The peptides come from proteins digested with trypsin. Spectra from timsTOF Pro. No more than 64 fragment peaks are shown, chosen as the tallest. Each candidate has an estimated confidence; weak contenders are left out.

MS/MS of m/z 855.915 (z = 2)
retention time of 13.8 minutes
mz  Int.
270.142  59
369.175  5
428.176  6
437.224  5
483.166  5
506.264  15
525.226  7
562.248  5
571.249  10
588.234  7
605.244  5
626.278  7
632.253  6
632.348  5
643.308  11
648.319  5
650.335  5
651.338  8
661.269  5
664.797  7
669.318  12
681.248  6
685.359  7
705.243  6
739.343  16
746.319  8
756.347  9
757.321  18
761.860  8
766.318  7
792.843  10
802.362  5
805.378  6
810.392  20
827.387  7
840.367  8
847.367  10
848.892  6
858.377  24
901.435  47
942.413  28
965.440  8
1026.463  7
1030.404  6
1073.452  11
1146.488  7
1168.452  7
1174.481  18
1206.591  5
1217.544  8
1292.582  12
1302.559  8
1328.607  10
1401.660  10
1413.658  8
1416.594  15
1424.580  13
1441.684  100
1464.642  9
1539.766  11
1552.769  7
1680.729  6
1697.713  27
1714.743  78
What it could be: {"RDVNTVSEPDSQIPPG": "uncertain, 55%"}
Measured neutral mass: 1709.815 Da
Fragment matches:
m/z 270.142: y3
m/z 810.392: y8
m/z 1026.463: y10
m/z 685.359: b6
m/z 901.435: b8
m/z 1328.607: b12
m/z 664.797: b12^2
m/z 1441.684: b13
m/z 428.176: PDSQ internal